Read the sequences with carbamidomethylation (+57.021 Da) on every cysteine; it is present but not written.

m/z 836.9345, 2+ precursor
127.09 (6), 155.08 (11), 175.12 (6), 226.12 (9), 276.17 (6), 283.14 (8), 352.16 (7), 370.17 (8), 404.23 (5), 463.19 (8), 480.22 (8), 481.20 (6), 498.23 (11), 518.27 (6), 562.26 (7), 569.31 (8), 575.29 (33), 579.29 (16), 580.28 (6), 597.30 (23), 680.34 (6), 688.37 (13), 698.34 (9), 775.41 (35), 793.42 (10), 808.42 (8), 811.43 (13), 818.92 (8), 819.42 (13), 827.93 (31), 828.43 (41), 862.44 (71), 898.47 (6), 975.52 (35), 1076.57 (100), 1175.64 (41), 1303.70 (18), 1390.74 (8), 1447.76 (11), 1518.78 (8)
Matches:
1) GPAGSQVTLSSLGNQTR [99%]
Modifications: none
Molecular formula: C68H117N23O26
Calculated mass: 1671.8540 Da
Explained intensity: 94%
Cleavages seen: 16 of 16
Order not shown by the fragments: none
Labelled peaks: 127.09 a2 | 155.08 b2 | 175.12 y1 | 226.12 b3 | 276.17 y2 | 283.14 b4 | 352.16 b5-H2O | 370.17 b5 | 404.23 y3 | 480.22 b6-H2O | 481.20 b6-NH3 | 498.23 b6 | 518.27 y4 | 569.31 a7 | 575.29 y5 | 579.29 b7-H2O | 597.30 b7 | 680.34 b8-H2O | 688.37 y6 | 698.34 b8 | 775.41 y7 | 793.42 b9-H2O | 808.42 y16^2 | 811.43 b9 | 827.93 prec-H2O^2 | 828.43 prec-NH3^2 | 862.44 y8 | 898.47 b10 | 975.52 y9 | 1076.57 y10 | 1175.64 y11 | 1303.70 y12 | 1390.74 y13 | 1447.76 y14 | 1518.78 y15

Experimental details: Sample details: run type: standard. How were the ions fragmented? By HCD. No biological sample was used; the peptides were synthesised.